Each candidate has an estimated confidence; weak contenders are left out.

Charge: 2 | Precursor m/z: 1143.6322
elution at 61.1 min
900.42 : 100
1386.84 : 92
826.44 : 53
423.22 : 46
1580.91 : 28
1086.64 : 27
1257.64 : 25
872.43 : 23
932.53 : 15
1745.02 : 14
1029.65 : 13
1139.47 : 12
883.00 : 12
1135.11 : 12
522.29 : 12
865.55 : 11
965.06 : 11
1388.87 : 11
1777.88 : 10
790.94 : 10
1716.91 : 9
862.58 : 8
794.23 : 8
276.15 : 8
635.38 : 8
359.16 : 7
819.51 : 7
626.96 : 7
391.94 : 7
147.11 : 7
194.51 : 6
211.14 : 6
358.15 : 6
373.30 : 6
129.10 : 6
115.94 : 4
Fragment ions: 147.11: y1 +K; 276.15: y2 +E; 423.22: y3 +F; 522.29: y4 +V; 635.38: y5 +L; 819.51: y7 +LA; 1029.65: y9 +PL; 1386.84: y12 +PLF; 1580.91: y14 +GH; 359.16: b3 +DKD; 900.42: b8; 1257.64: b11 +PLF; 790.94: b14^2 +PLL; 826.44: b15^2 +A; 883.00: b16^2 +L; 932.53: b17^2 +V; 129.10: y1-H2O; 872.43: a8; 1135.11: p-NH3^2; 211.14: internal PL; 358.15: internal YGH
Plausible peptides: {"DKDAIYGHPLFPLLALVFEK": "99%"}
Chemical formula: C111H168N24O28
Calculated monoisotopic mass: 2285.2460 Da
Error: +1.7 ppm
Intensity explained: 77%
Bonds covered: 11 of 19
From protein: Homeobox protein Meis2 (MEIS2, O14770)
Species: Homo sapiens
Measured neutral mass: 2285.250 Da
Stretches of unproven order: D1-D3, A4-Y6, G7-H8, P9-F11, P12-L13

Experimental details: The analysed material came from Homo sapiens. Proteins were digested with trypsin. Fragmentation type: HCD.